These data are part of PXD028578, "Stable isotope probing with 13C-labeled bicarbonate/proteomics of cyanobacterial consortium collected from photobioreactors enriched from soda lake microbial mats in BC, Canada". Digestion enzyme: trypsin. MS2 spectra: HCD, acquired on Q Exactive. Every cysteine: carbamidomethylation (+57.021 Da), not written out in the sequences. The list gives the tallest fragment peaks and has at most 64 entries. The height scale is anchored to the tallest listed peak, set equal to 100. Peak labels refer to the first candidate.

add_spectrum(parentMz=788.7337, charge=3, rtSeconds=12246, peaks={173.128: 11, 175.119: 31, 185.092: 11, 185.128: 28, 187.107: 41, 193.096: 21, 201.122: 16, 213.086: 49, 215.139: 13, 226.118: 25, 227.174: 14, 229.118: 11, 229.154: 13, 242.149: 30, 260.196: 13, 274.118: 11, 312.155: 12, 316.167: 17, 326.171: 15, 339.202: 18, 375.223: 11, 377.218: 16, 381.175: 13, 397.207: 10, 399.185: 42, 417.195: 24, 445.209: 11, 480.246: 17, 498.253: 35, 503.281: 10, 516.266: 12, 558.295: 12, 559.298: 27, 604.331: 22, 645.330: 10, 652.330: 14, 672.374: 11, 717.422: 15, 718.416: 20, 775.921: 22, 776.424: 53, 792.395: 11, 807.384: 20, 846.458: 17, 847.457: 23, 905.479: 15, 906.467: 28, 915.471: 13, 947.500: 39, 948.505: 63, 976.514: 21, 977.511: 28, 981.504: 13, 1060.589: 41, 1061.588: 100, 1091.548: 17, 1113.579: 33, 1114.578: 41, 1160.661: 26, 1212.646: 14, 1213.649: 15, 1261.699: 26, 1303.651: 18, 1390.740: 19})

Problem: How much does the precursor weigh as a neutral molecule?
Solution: 2363.179 Da, the result of (m/z minus 1.00728) times 3.

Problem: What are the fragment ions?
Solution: y1 175.119, b2 185.128, b3 242.149, y9-NH3 2+ 480.246, y6 645.330, y14 2+ 775.921, y7 792.395, y8 905.479, y9 976.514, y10 1113.579, y10 isotope 1114.578, y11 1212.646, y11 isotope 1213.649

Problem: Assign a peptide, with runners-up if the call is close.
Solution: ALGYMYDPQLVHALFAGVNER
How sure: 0.99

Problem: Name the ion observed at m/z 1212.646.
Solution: The m/z 1212.646 peak is y11, meaning the last 11 residues (VHALFAGVNER), charge 1+.

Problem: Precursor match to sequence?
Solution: Expected m/z 788.7317; deviation +2.5 ppm.

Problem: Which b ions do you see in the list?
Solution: b2 and b3.

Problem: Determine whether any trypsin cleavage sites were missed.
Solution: No.